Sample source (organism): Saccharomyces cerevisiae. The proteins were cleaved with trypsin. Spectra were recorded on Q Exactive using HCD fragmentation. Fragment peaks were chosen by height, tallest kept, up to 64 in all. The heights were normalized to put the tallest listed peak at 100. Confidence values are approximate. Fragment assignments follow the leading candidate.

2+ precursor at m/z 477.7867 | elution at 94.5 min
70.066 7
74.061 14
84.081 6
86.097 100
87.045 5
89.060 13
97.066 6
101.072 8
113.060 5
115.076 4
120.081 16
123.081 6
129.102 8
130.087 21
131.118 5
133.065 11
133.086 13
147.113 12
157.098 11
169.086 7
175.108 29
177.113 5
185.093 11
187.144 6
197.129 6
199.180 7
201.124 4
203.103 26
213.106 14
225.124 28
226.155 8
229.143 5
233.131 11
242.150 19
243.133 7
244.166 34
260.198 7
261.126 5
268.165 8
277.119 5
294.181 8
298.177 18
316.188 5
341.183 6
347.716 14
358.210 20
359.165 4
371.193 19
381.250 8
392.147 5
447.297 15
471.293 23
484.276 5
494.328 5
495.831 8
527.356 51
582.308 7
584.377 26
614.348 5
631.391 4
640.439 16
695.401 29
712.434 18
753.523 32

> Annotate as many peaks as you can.
immonium P 70.066; immonium K-NH3 84.081; immonium L/I 86.097; immonium Q 101.072; y1-H2O 129.102; y1-NH3 130.087; y1 147.113; b2-H2O 225.124; y2-H2O 226.155; int(LQ) 242.150; b2 243.133; y2 244.166; y3-NH3 341.183; y3 358.210; b3 371.193; y4 471.293; b4 484.276; y5 584.377; y6 712.434

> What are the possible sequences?
[Acetyl]-SLQLLNPK (prob. 0.99)

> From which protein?
T-complex protein 1 subunit zeta (CCT6, P39079), residues 2 to 9.

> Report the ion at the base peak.
You are looking at immonium L/I at m/z 86.097, which corresponds to the immonium ion of leucine or isoleucine.

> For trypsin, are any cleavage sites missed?
No missed sites.

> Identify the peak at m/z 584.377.
Ion y5 is the peak at m/z 584.377: the last 5 residues (LLNPK), charge 1+.